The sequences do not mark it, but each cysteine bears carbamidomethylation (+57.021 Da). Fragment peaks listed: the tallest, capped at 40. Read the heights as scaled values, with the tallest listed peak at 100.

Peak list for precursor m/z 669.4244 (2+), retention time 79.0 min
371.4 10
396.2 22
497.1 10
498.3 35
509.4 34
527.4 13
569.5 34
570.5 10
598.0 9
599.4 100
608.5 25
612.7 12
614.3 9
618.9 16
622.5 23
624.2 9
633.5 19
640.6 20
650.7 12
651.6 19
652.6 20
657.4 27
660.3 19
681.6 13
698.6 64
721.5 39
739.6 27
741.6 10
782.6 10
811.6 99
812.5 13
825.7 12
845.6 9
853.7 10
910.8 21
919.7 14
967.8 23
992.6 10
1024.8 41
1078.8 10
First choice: ISIGGVLVPLELK
Conf.: almost certain
Modifications: none
Molecular formula: C63H112N14O17
Precursor error: +0.9 ppm
Explained intensity: 61%
Bonds covered: 8 of 12
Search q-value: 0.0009
From protein: CB1 cannabinoid receptor-interacting protein 1 (Cnrip1, Q5M8N0)
Protein's organism: Mus musculus
Observed mass: 1336.834 Da
Marked peaks:
ion	m/z
b4	371.4
b6-H2O	509.4
b6	527.4
y11++	569.5
y5	599.4
b7-H2O	622.5
b7	640.6
y6	698.6
b8-H2O	721.5
b8	739.6
y7	811.6
y7 isotope	812.5
y8	910.8
y9	967.8
y10	1024.8
b11	1078.8

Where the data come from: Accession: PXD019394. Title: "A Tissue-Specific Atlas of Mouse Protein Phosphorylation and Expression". Sampled organism(s): Mus musculus. Experimental condition: run type: fraction series; material: brain; extract: whole proteome, in-gel tryptic digest; fraction: 11. Protease used: trypsin. Tandem mass spectra were obtained on LTQ Orbitrap by means of CID fragmentation. MS2 resolution: low (0.5 m/z tolerance).